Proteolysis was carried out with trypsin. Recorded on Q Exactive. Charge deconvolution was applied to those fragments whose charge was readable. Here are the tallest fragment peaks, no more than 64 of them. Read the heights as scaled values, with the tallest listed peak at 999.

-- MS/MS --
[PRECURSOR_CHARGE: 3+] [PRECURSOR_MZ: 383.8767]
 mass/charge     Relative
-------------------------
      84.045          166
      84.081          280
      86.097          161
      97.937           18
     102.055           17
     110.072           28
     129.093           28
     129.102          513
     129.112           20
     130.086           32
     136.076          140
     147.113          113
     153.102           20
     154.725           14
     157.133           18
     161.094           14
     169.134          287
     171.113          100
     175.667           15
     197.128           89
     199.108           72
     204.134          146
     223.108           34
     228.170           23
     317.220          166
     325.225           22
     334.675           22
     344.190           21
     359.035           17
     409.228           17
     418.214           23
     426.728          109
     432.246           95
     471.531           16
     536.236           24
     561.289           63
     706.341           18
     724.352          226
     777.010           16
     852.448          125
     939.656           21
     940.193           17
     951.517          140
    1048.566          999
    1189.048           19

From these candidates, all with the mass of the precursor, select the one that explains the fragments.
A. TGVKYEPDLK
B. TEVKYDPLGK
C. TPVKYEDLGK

C, namely TPVKYEDLGK. b and y ions matched in the spectrum: 2 for A, 4 for B and 11 for C.

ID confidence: 0.99
Interpreted peaks: 84.045 = imm. E-H2O, 84.081 = imm. K-NH3, 86.097 = imm. L/I, 102.055 = imm. E, 129.102 = y1-H2O, 130.086 = y1-NH3, 136.076 = imm. Y, 147.113 = y1, 169.134 = internal PV-CO, 171.113 = a2, 197.128 = internal PV, 199.108 = b2, 204.134 = y2, 228.170 = internal VK, 317.220 = y3, 325.225 = internal PVK, 418.214 = y7-NH3++, 426.728 = y7++, 432.246 = y4, 536.236 = internal KYED, 561.289 = y5, 706.341 = y6-H2O, 724.352 = y6, 852.448 = y7, 951.517 = y8, 1048.566 = y9